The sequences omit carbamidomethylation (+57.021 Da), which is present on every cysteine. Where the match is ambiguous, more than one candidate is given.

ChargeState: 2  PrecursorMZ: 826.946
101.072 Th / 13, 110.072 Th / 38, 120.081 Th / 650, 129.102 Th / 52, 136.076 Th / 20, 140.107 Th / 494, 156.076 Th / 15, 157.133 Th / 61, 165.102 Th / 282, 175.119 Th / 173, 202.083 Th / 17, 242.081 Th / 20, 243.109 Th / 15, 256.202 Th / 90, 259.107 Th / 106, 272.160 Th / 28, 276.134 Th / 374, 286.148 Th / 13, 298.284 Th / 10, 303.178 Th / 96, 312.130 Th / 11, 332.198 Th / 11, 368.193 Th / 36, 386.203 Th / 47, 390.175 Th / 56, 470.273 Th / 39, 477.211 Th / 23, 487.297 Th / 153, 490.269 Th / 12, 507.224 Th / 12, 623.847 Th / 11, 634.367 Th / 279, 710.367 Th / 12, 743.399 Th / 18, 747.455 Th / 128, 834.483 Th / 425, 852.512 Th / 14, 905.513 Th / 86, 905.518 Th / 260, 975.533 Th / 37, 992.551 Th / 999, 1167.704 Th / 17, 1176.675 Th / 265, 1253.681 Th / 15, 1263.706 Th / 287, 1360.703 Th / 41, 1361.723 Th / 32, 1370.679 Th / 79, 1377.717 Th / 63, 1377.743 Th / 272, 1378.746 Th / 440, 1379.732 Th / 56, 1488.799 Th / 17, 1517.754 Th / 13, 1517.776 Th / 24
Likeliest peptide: FQNSK[Propionyl]SASLFK[Propionyl]QR [strong, 90%]
Modifications: propionylation on K5 and propionylation on K11; Formula: C74H117N21O22; Theoretical neutral mass: 1651.8682 Da; Explained intensity: 77%; Backbone bonds with an ion: 11 of 12; Observed mass: 1651.877 Da
Fragment assignments:
101.072,imm Q
120.081,imm F
175.119,y1
202.083,internal NS
243.109,internal QN
259.107,b2-NH3
272.160,internal SK[Propionyl]
276.134,b2
286.148,y2-NH3
303.178,y2
332.198,internal FK[Propionyl]
368.193,internal NSK[Propionyl]-H2O
386.203,internal NSK[Propionyl]
390.175,b3
470.273,y3-NH3
477.211,b4
487.297,y3
623.847,y10-NH3++
634.367,y4
747.455,y5
834.483,y6
905.518,y7
975.533,y8-NH3
992.551,y8
1176.675,y9
1263.706,y10
1377.743,y11
1378.746,y11 isotope

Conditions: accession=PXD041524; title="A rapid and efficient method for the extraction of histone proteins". Organism: Saccharomyces cerevisiae. The peptides come from proteins digested with trypsin. The peptides were measured on Q Exactive HF.